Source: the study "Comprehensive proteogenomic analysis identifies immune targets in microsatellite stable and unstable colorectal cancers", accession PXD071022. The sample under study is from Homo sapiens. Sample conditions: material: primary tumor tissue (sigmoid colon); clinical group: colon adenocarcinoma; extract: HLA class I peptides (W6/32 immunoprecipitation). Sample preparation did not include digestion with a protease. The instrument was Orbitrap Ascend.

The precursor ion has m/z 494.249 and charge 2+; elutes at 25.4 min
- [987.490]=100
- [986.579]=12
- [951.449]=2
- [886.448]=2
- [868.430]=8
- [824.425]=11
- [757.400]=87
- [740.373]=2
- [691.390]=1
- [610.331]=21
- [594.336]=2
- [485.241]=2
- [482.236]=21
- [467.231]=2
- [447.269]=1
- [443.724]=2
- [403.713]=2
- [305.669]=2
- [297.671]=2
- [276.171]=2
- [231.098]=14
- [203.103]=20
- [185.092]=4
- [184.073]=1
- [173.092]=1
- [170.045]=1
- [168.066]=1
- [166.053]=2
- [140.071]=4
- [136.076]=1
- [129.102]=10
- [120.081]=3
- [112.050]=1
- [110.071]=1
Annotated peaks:
Imm-F: 120.081
Imm-Y: 136.076
a2: 203.103
b2: 231.098
internal-FK: 276.171
y5++: 305.669
b7++: 403.713
y7++: 443.724
y4: 482.236
prec-H2O++: 485.241
y5: 610.331
y6-NH3: 740.373
y6: 757.400
y7-H2O: 868.430
y7: 886.448
prec: 987.490
Best candidate: TEFKGRSY, probability 0.99
Mods: none
Formula: C44H66N12O14
Intensity explained: 83%
Bonds covered: 5 of 7
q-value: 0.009
From protein: Serine/threonine-protein kinase VRK2 (VRK2, Q86Y07)
Position in protein: 109-116
Organism: Homo sapiens
Neutral mass: 986.483 Da
Residues whose order the peaks leave open: G5-S7